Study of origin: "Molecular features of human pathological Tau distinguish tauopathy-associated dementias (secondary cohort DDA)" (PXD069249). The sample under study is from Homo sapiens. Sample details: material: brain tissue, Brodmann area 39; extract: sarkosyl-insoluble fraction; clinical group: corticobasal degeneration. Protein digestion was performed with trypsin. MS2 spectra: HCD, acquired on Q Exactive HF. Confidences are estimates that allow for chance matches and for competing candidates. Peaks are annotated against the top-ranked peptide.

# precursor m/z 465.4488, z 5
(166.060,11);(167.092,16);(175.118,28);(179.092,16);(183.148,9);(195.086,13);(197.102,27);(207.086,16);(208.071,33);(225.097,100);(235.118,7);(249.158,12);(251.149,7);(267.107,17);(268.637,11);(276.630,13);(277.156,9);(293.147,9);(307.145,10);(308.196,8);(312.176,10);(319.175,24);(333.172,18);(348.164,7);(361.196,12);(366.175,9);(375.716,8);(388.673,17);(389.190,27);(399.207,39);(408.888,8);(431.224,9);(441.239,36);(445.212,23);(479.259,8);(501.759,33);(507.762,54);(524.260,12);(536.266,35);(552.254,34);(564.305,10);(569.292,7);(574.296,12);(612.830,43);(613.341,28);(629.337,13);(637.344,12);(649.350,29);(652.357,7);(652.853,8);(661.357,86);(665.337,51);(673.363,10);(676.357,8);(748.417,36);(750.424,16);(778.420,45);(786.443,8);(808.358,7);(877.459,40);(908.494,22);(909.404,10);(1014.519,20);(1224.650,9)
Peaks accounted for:
mz,ion
175.12,y1 +R
312.18,y2 +H
399.21,y3 +S
536.27,y4 +H
268.64,y4++
649.35,y5 +I
748.42,y6 +V
877.46,y7 +E
1014.52,y8 +H
507.76,y8++
564.31,y9++ +I
1224.65,y10 +P
612.83,y10++
408.89,y10+++
661.36,y11++ +P
441.24,y11+++
225.10,b2 +SH
307.15,b6++
388.67,b7++ +Y
501.76,b9++ +LL
652.36,y11-H2O++
207.09,b2-H2O
197.10,a2
235.12,internal HP
251.15,internal IH
267.11,internal HE
308.20,internal LPP
348.16,internal HEV-H2O
366.18,internal HEV
389.19,internal HPGP
479.26,internal IHEV
552.25,internal PGPHY
574.30,internal PPIHE
665.34,internal PGPHYL
673.36,internal PPIHEV
652.85,y11-H2O++ isotope
Proposed peptide: SHPGPHYLLPPIHEVIHSHR [almost certain]
Precursor error: -2.5 ppm; Share of listed intensity explained: 68%; Organism: Homo sapiens; Neutral mass: 2322.208 Da; Cleavage: one end was not made by the enzyme